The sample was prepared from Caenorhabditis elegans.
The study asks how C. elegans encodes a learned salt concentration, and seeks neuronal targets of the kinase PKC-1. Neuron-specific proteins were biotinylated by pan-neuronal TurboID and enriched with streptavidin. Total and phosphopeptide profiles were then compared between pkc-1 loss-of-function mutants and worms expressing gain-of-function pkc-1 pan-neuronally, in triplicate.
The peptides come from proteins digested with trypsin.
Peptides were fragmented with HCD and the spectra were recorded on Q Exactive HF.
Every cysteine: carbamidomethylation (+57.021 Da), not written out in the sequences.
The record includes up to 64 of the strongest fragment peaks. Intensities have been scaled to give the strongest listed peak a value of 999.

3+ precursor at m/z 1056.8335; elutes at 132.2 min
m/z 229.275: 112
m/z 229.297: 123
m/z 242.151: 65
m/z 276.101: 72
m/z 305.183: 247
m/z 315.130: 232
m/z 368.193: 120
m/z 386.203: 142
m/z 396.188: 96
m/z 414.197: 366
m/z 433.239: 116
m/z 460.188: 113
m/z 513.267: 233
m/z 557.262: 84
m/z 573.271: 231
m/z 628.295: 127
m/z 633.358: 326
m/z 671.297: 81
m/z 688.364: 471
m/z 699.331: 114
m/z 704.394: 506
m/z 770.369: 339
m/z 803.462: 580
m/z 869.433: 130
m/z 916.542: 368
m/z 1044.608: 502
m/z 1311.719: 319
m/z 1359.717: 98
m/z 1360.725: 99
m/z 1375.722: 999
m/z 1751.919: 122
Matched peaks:
mz,ion
242.151,int LQ
276.101,int MSG
305.183,y(3)
315.130,b(4)
386.203,a(5)
396.188,b(5)-H2O
414.197,b(5)
433.239,y(4)
460.188,int QPSM(ox)
513.267,b(6)
573.271,int PSM(ox)GAI
628.295,b(7)
633.358,y(6)
688.364,y(14)²⁺
699.331,b(8)
704.394,y(7)
770.369,b(9)
803.462,y(8)
869.433,b(10)
916.542,y(9)
1044.608,y(11)
1311.719,y(14)-CH4SO
1375.722,y(14)
Proposed peptides: {"AGADVVDAAVDSMSGMTSQPSM(ox)GAIVASLQGTK": "90%"}
Molecular formula: C129H218N36O50S3 | Precursor mass error: +0.1 ppm | Intensity explained: 89% | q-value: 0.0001 | Protein: Pyruvate carboxylase 1 (pyc-1, O17732) | Species: Caenorhabditis elegans | Precursor neutral mass: 3167.479 Da | Stretches of unproven order: A1-D4, D11-Q19, P20-M22, G23-A24, S28-L29, G31-K33